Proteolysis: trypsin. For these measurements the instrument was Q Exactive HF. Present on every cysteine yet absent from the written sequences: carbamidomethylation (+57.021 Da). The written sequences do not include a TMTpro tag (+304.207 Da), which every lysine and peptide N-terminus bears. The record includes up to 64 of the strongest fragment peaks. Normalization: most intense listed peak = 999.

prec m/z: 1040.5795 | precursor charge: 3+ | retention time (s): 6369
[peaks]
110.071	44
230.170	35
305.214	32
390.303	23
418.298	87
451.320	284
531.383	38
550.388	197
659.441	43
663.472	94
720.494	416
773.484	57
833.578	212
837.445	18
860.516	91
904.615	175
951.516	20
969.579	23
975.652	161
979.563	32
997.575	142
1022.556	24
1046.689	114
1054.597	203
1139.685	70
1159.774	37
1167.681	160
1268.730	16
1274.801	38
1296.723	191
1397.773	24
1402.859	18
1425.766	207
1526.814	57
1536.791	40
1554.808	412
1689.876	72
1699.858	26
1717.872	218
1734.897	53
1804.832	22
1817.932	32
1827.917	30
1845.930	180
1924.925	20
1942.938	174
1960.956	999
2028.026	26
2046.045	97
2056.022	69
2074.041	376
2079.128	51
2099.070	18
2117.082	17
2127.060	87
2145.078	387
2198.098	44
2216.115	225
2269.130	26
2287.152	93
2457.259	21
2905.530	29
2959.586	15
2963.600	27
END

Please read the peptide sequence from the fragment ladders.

Precursor record: m/z 1040.5795 | charge 3+ | neutral mass 3118.717 Da.

Start at 19.018 (water plus a proton) and follow the y series from the C-terminus:
y1 451.320: +432.302 = K(+304.21)
y2 550.388: +99.068 = V
y3 663.472: +113.084 = L/I
y4 720.494: +57.022 = G
y5 833.578: +113.084 = L/I
y6 904.615: +71.037 = A
y7 975.652: +71.037 = A
y8 1046.689: +71.037 = A
y9 1159.774: +113.085 = L/I
y10 1274.801: +115.027 = D
y11 1402.859: +128.058 = Q
From the end of the y ladder to the whole peptide (MH+): 1716.86 = residues left unassigned

b series (read from the N-terminus; start 1.007, a proton):
b1 418.298: +417.291 = L/I with the terminal +304.21
b2 531.383: +113.085 = L/I
b3 659.441: +128.058 = Q
b4 773.484: +114.043 = N
b5 860.516: +87.032 = S
b6 997.575: +137.059 = H
b7 1054.597: +57.022 = G
b8 1167.681: +113.084 = L/I
b9 1296.723: +129.042 = E
b10 1425.766: +129.043 = E
b11 1554.808: +129.042 = E
b12 1717.872: +163.064 = Y
b13 1845.930: +128.058 = Q
b14 1960.956: +115.026 = D
b15 2074.041: +113.085 = L/I
b16 2145.078: +71.037 = A
b17 2216.115: +71.037 = A
b18 2287.152: +71.037 = A
b20 2457.259: +170.107 = a gap, perhaps A + V, or G + L/I
From the final b ion to the full peptide (MH+, water subtracted): 644.45 = residues left unassigned

The matched sequence, ILQNSHGIEEEYQDLAAALGLVK, has a theoretical mass of 3118.716 Da. The steps do not tell L from I, so the letters chosen there are not shown by the ladders.

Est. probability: 99%
Interpreted peaks: 110.071 (immonium H); 305.214 (whole tag); 390.303 (a1); 418.298 (b1); 451.320 (y1); 531.383 (b2); 550.388 (y2); 659.441 (b3); 663.472 (y3); 720.494 (y4); 773.484 (b4); 833.578 (y5); 860.516 (b5); 904.615 (y6); 969.579 (a6); 975.652 (y7); 979.563 (b6-H2O); 997.575 (b6); 1046.689 (y8); 1054.597 (b7); 1139.685 (a8); 1159.774 (y9); 1167.681 (b8); 1268.730 (a9); 1274.801 (y10); 1296.723 (b9); 1397.773 (a10); 1402.859 (y11); 1425.766 (b10); 1526.814 (a11); 1536.791 (b11-H2O); 1554.808 (b11); 1689.876 (a12); 1699.858 (b12-H2O); 1717.872 (b12); 1817.932 (a13); 1827.917 (b13-H2O); 1845.930 (b13); 1942.938 (b14-H2O); 1960.956 (b14); 2046.045 (a15); 2056.022 (b15-H2O); 2074.041 (b15); 2117.082 (a16); 2127.060 (b16-H2O); 2145.078 (b16); 2198.098 (b17-H2O); 2216.115 (b17); 2269.130 (b18-H2O); 2287.152 (b18); 2457.259 (b20)